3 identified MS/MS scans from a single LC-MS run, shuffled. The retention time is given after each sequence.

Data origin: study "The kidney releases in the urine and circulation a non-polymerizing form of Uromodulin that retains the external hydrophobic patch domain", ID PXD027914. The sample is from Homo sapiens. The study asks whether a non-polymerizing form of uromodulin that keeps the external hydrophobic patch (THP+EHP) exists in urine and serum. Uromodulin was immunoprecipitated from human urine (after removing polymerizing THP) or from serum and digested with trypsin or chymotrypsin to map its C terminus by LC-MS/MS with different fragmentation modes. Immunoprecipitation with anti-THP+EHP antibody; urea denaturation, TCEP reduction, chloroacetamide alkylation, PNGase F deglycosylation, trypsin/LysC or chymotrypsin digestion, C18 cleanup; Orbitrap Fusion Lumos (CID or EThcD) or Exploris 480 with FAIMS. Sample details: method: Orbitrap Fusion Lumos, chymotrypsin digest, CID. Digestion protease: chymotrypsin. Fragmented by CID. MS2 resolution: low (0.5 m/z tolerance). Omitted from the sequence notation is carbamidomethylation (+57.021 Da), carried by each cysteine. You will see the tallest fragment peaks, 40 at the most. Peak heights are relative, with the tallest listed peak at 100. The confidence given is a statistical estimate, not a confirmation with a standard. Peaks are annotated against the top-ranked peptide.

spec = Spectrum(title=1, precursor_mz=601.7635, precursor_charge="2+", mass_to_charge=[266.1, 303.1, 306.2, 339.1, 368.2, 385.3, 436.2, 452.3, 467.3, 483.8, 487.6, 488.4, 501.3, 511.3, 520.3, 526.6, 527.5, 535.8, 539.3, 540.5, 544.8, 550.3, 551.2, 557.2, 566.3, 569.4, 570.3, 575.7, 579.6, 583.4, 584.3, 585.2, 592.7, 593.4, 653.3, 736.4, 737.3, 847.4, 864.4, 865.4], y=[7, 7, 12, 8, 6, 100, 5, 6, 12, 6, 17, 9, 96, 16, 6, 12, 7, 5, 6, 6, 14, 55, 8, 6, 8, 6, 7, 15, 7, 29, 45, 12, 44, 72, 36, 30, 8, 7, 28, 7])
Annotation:
- y4, 550.3
- y6, 736.4
- y7, 864.4
- y8++, 501.3
- y9++, 544.8
- b3, 339.1
- b4, 467.3
- b6, 653.3
- b9++, 511.3
- y3-NH3, 436.2
- y7-NH3, 847.4
- precursor-H2O++, 592.7
- y4 13C, 551.2
- y6 13C, 737.3
- y7 13C, 865.4
Peptide candidates:
#1 NSHQGEPRDY - near certain
Elution time: 12.0 minutes

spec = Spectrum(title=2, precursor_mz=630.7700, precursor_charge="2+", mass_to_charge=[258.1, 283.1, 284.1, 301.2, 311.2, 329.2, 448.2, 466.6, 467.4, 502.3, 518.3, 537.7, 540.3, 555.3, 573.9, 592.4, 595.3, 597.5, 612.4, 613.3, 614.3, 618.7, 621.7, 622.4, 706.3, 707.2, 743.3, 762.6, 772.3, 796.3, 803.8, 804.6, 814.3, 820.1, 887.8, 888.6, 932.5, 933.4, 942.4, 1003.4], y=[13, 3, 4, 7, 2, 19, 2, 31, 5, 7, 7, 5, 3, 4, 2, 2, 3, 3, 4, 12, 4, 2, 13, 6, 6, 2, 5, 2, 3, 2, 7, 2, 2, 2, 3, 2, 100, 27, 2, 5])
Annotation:
- y4, 518.3
- y6, 706.3
- y8, 932.5
- y8++, 466.6
- y9, 1003.4
- y9++, 502.3
- y10++, 537.7
- b3, 258.1
- b4, 329.2
- b6, 555.3
- b7, 612.4
- b8, 743.3
- b9, 814.3
- b10, 942.4
- b4-H2O, 311.2
- b9-H2O, 796.3
- precursor-H2O++, 621.7
- y6 13C, 707.2
- y8 13C, 933.4
Peptide candidates:
#1 ADAAPEGMAQHY - near certain
Elution time: 28.7 minutes

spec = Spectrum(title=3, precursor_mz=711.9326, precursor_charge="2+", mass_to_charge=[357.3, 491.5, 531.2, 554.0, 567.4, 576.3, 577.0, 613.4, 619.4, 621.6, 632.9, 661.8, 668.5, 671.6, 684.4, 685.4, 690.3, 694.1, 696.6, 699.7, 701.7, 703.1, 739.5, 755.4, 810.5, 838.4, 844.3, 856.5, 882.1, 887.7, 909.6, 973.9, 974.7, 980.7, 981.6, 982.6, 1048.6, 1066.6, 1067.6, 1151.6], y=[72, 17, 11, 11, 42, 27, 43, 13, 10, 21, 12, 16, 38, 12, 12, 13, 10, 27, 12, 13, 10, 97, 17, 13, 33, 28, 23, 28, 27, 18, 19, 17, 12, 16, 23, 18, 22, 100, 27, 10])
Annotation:
- y3, 357.3
- y5, 567.4
- y6, 668.5
- y7, 739.5
- y8, 810.5
- y9, 909.6
- y10, 980.7
- b6, 613.4
- b7, 684.4
- b8, 755.4
- b9, 856.5
- b11, 1066.6
- b9-H2O, 838.4
- b11-H2O, 1048.6
- precursor-H2O++, 703.1
- b11 13C, 1067.6
Peptide candidates:
#1 IESIAVAATPIPKL - near certain
Elution time: 100.1 minutes